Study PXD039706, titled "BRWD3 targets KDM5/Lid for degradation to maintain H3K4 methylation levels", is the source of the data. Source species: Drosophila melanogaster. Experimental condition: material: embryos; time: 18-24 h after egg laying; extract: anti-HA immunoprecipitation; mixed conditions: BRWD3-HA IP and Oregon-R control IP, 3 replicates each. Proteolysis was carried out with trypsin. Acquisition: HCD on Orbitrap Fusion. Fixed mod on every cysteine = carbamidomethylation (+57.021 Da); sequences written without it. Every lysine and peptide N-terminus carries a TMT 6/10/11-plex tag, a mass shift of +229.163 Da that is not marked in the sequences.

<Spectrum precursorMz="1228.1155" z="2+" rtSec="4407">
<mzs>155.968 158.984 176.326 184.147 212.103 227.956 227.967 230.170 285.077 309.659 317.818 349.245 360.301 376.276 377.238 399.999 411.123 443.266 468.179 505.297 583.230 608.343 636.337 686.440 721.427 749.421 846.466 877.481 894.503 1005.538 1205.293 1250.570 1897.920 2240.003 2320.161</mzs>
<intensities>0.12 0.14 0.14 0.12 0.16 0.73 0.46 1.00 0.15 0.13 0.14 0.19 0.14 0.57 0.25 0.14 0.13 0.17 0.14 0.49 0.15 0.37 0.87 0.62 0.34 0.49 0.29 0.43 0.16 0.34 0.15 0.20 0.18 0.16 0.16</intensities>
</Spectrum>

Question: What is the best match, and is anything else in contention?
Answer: FQMIQQTVCDECPNVK
Confidence in the match: confident, 99%

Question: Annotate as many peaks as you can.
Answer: 376.276 = y1 +K, 686.440 = y4 +PNV, 846.466 = y5 +C, 1250.570 = y8 +CDE, 377.238 = b1 +F, 505.297 = b2 +Q, 636.337 = b3 +M, 749.421 = b4 +I, 877.481 = b5 +Q, 1005.538 = b6 +Q, 349.245 = a1, 608.343 = a3, 721.427 = a4, 212.103 = int. PN, 230.170 = tag ion

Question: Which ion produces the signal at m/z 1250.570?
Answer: m/z 1250.570: y8, the last 8 residues (CDECPNVK), charge 1+.

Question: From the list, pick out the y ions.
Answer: y1, y4, y5 and y8.

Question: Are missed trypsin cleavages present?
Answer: Missed cleavages: none.

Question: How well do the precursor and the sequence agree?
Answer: Taking 1228.1128 as the calculated m/z, the error equals +2.2 ppm.